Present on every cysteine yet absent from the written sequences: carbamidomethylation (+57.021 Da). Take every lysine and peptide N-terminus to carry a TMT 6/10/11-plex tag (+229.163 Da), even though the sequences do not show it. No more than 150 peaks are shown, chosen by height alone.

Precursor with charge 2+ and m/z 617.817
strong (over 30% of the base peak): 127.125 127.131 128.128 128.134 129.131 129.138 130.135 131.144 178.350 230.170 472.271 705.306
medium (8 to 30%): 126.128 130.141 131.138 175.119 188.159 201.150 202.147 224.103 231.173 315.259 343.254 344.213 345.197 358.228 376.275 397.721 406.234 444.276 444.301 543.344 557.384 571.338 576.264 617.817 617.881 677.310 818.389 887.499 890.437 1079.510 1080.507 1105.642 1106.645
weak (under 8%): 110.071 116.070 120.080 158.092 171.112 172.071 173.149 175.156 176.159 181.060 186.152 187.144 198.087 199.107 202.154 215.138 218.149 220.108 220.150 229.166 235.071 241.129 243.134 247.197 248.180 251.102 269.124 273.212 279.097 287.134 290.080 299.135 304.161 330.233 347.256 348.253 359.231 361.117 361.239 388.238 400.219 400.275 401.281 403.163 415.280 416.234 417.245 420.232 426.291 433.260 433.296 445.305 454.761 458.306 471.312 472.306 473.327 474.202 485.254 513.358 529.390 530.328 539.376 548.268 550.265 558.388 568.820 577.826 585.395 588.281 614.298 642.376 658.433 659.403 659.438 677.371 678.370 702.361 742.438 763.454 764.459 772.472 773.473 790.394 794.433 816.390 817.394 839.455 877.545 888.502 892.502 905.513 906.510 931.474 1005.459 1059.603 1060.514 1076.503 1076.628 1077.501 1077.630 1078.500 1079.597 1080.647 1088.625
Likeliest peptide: DACELIER
Conf.: 0.99
Modifications: only the fixed ones
Monoisotopic mass: 1233.6226 Da
Intensity explained: 53%
Backbone bonds with an ion: 7 of 7
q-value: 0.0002
From protein: Translation machinery-associated protein 16 (TMA16, Q96EY4)
Protein positions: 73-80
Measured neutral mass: 1233.619 Da
Ion assignments:
- tag reporter, 126.128
- tag reporter, 127.125
- tag reporter, 127.131
- tag reporter, 128.128
- tag reporter, 128.134
- tag reporter, 129.131
- tag reporter, 129.138
- tag reporter, 130.135
- tag reporter, 130.141
- tag reporter, 131.138
- tag reporter, 131.144
- y1-NH3, 158.092
- y1, 175.119
- intact tag, 230.170
- intact tag iso1, 231.173
- y2-NH3, 287.134
- y2, 304.161
- b1, 345.197
- a2, 388.238
- y3-NH3, 400.219
- b2, 416.234
- y3, 417.245
- y4, 530.328
- a3, 548.268
- b3, 576.264
- prec^2, 617.817
- a4, 677.310
- b4, 705.306
- a5, 790.394
- b5, 818.389
- y7, 890.437
- b6, 931.474
- b7, 1060.514

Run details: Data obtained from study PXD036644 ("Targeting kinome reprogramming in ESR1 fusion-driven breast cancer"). The study's record names Homo sapiens and Mus musculus. The digesting enzyme was trypsin. The spectra come from LTQ Orbitrap, and fragmentation was by HCD.